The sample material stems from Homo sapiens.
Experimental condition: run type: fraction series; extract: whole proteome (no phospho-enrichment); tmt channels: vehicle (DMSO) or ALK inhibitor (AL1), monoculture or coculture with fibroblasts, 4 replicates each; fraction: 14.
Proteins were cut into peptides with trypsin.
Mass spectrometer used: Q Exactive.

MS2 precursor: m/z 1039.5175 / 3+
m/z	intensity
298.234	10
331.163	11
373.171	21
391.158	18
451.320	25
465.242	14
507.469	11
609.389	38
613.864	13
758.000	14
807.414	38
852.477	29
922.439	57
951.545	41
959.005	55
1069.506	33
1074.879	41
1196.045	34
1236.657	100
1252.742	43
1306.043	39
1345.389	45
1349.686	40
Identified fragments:
373.171,internal LGSD
451.320,y1
465.242,b1
609.389,y3
807.414,b4
852.477,y5
922.439,b5
951.545,y6
1069.506,b6
1236.657,y9
Best match: [TMTpro]-C[Carbamidomethyl]WGVDFQLGSDVPDPGMVNEGTK[TMTpro]
Estimated confidence: 90%
Modified residues: a TMTpro tag on the N-terminus, carbamidomethylation on C1 and a TMTpro tag on K23; Monoisotopic mass: 3115.5240 Da; Precursor error: +2.1 ppm; Intensity explained: 51%; Cleavages seen: 9 of 22; Organism: Homo sapiens; Precursor neutral mass: 3115.531 Da; Residues the ladder does not order: W2-V4, Q7-D14, P15-M17, N19-E20, G21-T22